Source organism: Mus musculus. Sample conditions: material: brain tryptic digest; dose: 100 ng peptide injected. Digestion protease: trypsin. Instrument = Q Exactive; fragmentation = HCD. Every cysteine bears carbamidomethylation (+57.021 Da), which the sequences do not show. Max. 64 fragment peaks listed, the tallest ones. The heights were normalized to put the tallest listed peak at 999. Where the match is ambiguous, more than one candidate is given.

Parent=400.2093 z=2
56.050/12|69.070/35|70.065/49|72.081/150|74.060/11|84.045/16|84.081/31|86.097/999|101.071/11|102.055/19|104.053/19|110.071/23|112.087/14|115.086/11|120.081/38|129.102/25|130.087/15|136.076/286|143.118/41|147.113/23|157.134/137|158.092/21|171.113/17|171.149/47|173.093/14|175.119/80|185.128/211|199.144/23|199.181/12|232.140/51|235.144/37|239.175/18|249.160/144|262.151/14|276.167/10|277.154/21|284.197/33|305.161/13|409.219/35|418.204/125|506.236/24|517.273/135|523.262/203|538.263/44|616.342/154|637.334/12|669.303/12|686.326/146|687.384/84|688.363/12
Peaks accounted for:
86.097 → Imm-L/I
136.076 → Imm-Y
523.262 → y5
686.326 → y6
249.160 → a2
175.119 → y1
538.263 → b5
120.081 → Imm-F
409.219 → y3
506.236 → y5-NH3
277.154 → b2
158.092 → y1-NH3
112.087 → Imm-R-NH3
262.151 → y2
669.303 → y6-NH3
Matches:
- LYGGFSR	95%
Molecular formula: C37H54N10O10; Explained intensity: 56%; Source protein: DnaJ heat shock protein family (Hsp40) member C13 (Dnajc13, D4AFX7); Organism: Mus musculus; Specificity: one end was not made by the enzyme; Residues whose order the peaks leave open: none